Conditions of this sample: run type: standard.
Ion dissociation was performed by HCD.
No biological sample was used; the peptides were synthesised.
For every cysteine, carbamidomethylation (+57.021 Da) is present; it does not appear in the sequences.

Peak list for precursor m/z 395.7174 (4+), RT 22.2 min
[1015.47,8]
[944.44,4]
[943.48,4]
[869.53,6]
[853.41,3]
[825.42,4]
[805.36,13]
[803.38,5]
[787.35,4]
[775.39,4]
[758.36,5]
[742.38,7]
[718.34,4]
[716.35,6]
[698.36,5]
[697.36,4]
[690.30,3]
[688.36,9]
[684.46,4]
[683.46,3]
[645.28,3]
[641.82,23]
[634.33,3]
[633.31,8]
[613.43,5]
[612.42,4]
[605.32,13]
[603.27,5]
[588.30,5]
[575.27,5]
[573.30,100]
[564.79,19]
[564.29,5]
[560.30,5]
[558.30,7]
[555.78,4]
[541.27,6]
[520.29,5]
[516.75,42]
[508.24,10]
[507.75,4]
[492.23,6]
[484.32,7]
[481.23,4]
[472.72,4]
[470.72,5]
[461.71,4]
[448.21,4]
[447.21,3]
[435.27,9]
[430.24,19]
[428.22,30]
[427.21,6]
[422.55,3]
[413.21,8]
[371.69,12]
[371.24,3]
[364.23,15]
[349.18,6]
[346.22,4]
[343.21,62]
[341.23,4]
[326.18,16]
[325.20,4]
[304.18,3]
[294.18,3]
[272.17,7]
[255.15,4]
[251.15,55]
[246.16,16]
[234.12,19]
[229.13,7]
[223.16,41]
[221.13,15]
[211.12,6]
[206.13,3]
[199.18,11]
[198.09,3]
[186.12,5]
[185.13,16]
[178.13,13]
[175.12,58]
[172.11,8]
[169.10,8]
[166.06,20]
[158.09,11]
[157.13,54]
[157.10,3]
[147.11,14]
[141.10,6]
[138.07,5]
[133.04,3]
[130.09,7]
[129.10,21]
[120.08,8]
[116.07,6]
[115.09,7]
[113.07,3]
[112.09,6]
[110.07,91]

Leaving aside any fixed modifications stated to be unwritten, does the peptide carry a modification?
No modification to report.

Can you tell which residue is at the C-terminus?
The residue is arginine (R).

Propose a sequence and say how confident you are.
ALLHLARSCQSPAR
Confidence in the match: 99%

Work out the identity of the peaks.
ion	m/z
y10++	573.30
H immonium	110.07
y3	343.21
y1	175.12
internal-LH	251.15
a2	157.13
y9++	516.75
internal-LH-CO	223.16
y11+++	428.22
y11++	641.82
y10-NH3++	564.79
y4	430.24
y2	246.16
b2	185.13
y3-NH3	326.18
internal-LLH	364.23
y7	805.36
y1-NH3	158.09
y9-NH3++	508.24
b4	435.27
y9-NH3	1015.47
y3++	172.11
internal-PA	169.10
y11-NH3++	633.31
y4-NH3	413.21
y2-NH3	229.13
y5	558.30
y5-NH3	541.27
internal-PA-CO	141.10
R-NH3 immonium	112.09
y10-H2O++	564.29
y12++	698.36
y3-H2O	325.20
y8-NH3	944.44
y6	718.34
internal-LAR	341.23
y9-H2O++	507.75
y8++	481.23
y8-NH3++	472.72
y7-H2O	787.35
C(cam) immonium	133.04

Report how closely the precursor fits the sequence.
Calculated m/z 395.7176 implies an error of -0.5 ppm.